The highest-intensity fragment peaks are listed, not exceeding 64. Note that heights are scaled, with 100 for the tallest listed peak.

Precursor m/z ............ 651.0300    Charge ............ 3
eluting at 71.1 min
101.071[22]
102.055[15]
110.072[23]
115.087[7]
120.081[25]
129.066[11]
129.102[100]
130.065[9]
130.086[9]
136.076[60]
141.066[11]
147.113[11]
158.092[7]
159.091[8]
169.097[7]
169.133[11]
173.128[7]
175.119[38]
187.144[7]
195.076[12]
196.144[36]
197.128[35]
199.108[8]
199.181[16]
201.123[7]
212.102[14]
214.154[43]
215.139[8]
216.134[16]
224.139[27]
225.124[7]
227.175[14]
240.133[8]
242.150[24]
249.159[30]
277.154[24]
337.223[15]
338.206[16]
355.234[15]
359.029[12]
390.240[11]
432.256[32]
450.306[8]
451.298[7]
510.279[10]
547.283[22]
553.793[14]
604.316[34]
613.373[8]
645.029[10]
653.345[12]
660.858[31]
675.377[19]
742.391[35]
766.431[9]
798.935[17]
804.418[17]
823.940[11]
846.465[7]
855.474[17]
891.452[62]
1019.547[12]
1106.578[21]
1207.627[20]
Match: QLLLYLTSKSEKDAVSR
Estimated confidence: 0.90
Modifications: none
Theoretical neutral mass: 1950.0786 Da
Protein: E3 ubiquitin-protein ligase TRIP12 (TRIP12, Q14669)
Organism: Homo sapiens
Precursor neutral mass: 1950.068 Da
Stretches of unproven order: Q1-L2, A14-S16
Interpreted peaks: y8 891.45, imm. Y 136.08, a2 214.15, y1 175.12, int. LT-H2O 197.13, y13++ 742.39, y11++ 604.32, y4 432.26, y12++ 660.86, int. LY-CO 249.16, b2-H2O 224.14, b2 242.15, int. LY 277.15, a1 101.07, y5 547.28, y10 1106.58, y11 1207.63, y6 675.38, y15++ 855.47, y14++ 798.94, y7 804.42, int. LL-CO 199.18, int. SK 216.13, b3-NH3 338.21, b3-H2O 337.22, b3 355.23, imm. E 102.06, int. LL 227.18, y10++ 553.79, y9 1019.55, int. LLY 390.24, precursor-H2O+++ 645.03, y9++ 510.28, b4-H2O 450.31, b5-H2O 613.37, int. LT 215.14, b2-NH3 225.12, int. LT-CO 187.14, y15-H2O++ 846.47, y1-NH3 158.09

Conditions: Species of origin: Homo sapiens. Experimental condition: material: peripheral blood mononuclear cells; treatment: untreated control; extract: nuclear proteins; method: Q Exactive LC-MS/MS. Enzymatic digestion was performed using trypsin. Dissociation method: HCD.